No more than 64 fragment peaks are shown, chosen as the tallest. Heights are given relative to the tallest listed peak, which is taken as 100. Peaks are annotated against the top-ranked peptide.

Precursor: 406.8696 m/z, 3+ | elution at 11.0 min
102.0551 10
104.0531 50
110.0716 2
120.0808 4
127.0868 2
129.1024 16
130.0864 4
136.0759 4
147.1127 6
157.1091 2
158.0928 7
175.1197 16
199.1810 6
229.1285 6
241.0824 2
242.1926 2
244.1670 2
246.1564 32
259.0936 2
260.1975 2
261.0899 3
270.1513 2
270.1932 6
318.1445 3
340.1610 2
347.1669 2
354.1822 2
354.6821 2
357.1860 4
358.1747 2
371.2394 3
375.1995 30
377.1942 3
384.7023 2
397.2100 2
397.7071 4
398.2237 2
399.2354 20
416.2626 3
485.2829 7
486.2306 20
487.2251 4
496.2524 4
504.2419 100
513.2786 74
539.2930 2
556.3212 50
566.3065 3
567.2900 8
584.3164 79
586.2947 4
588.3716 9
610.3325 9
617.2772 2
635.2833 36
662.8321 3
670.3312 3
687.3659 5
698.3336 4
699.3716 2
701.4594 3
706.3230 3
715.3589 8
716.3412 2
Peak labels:
ion	m/z
y(1)	175.1197
y(2)	246.1564
y(3)	375.1995
y(4)	504.2419
y(5)	635.2833
y(5)++	318.1445
y(6)	706.3230
b(2)	270.1932
b(3)	399.2354
b(4)	513.2786
b(5)	584.3164
b(6)	715.3589
b(8)++	487.2251
y(1)-H2O	157.1091
y(1)-NH3	158.0928
y(2)-NH3	229.1285
y(3)-H2O	357.1860
y(4)-H2O	486.2306
y(5)-H2O	617.2772
b(2)-NH3++	127.0868
b(4)-NH3	496.2524
b(5)-H2O	566.3065
b(5)-NH3	567.2900
b(6)-NH3	698.3336
a(3)	371.2394
a(4)	485.2829
a(5)	556.3212
a(6)	687.3659
int(EE-H2O)	241.0824
int(EE)	259.0936
int(ME)	261.0899
immonium E	102.0551
immonium M	104.0531
Matches:
#1 RIENAMEEAR	near certain
Calculated mass: 1217.5823 Da
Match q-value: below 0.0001
Organism: Methanococcus maripaludis
Stretches of unproven order: R1-I2

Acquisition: The study's record names Nitratidesulfovibrio vulgaris str. Hildenborough and Methanococcus maripaludis S2. Protease: trypsin. Mass spectrometer: Orbitrap Exploris 480. Fragmentation method: HCD.